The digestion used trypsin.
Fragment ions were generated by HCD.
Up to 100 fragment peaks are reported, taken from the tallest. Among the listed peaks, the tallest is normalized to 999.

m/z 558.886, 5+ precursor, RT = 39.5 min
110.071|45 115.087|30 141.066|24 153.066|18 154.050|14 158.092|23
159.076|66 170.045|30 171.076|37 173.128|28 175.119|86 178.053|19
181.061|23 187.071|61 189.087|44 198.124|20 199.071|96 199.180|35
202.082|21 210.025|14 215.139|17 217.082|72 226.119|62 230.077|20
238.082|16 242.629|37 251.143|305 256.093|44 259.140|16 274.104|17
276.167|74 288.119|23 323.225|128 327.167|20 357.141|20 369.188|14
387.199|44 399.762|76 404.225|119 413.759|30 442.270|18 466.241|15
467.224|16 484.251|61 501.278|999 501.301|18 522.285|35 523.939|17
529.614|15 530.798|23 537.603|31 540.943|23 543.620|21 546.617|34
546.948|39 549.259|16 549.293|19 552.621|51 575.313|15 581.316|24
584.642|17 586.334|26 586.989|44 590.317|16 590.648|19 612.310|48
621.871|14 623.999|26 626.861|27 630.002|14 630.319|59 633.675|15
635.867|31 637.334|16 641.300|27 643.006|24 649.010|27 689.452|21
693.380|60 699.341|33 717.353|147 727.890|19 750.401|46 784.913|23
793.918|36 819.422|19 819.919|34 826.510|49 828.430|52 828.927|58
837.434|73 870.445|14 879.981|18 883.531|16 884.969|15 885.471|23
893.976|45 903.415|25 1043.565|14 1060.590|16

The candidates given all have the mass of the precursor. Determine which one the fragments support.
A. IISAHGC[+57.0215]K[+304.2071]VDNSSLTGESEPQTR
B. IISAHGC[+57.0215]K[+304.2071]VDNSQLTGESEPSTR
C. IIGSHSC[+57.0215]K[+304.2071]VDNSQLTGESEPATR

Answer: A
Matches among the b and y ions: 18 for A, 8 for B and 3 for C.

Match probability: 0.99
Peak identities: H immonium 110.071; SA-H2O internal 141.066; y1-NH3+ 158.092; SA internal 159.076; y1+ 175.119; GE internal 187.071; ES-CO internal 189.087; PQ-CO internal 198.124; ES-H2O internal 199.071; a2+ 199.180; NS internal 202.082; LT internal 215.139; ES internal 217.082; PQ internal 226.119; DN internal 230.077; y4-NH3++ 242.629; y4++ 251.143; GES-H2O internal 256.093; y2-NH3+ 259.140; GES internal 274.104; y2+ 276.167; TGE internal 288.119; PQT internal 327.167; y3-NH3+ 387.199; y3+ 404.225; y4-NH3+ 484.251; y4+ 501.278; b12+++ 529.614; b8++ 586.334; y5-H2O+ 612.310; b9-H2O++ 626.861; b15+++ 630.002; y5+ 630.319; b9++ 635.867; b16+++ 649.010; b10++ 693.380; y6-H2O+ 699.341; y6+ 717.353; b11++ 750.401; b12-H2O++ 784.913; b12++ 793.918; b13-H2O++ 828.430; b13-NH3++ 828.927; b13++ 837.434; b14-H2O++ 884.969; b14-H2O++ isotope 885.471; b14++ 893.976; y8+ 903.415